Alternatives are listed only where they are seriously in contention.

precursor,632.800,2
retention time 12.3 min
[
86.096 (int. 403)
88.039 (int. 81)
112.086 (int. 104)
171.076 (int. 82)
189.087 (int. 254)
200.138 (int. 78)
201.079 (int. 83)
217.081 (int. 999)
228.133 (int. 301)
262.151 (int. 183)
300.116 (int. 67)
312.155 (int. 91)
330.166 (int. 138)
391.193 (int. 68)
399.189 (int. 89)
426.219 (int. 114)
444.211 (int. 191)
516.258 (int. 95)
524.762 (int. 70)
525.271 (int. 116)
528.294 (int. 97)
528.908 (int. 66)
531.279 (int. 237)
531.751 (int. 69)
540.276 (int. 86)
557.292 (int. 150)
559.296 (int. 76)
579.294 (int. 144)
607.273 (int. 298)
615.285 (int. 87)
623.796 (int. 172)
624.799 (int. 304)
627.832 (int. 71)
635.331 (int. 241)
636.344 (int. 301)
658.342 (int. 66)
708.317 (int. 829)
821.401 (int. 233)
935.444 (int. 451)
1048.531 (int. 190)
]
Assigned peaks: {"262.151": "y2", "391.193": "y3", "607.273": "y5", "708.317": "y6", "821.401": "y7", "935.444": "y8", "1048.531": "y9", "524.762": "y9^2", "217.081": "b2", "330.166": "b3", "444.211": "b4", "557.292": "b5", "658.342": "b6", "516.258": "y9-17^2", "312.155": "b3-18", "189.087": "a2", "623.796": "p-18^2", "200.138": "int LN-28", "228.133": "int LN", "86.096": "imm. L/I", "88.039": "imm. D", "112.086": "imm. R-17"}
Leading candidate: SELNLTTDESR [0.99]
Modified residues: none; Theoretical neutral mass: 1263.5943 Da; Share of listed intensity explained: 70%; Bond coverage: 7 of 10; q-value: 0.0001; From protein: Peptidyl-prolyl cis-trans isomerase (HU747_13070, A0ABR6V814); Species: Pseudomonas taiwanensis

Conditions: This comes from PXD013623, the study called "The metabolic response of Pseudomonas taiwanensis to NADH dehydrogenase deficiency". Organism(s): Pseudomonas taiwanensis. Recorded for this sample: strain: VLB120; material: cells. The proteins underwent trypsin digestion. Spectrometer: 6550 iFunnel Q-TOF LC/MS.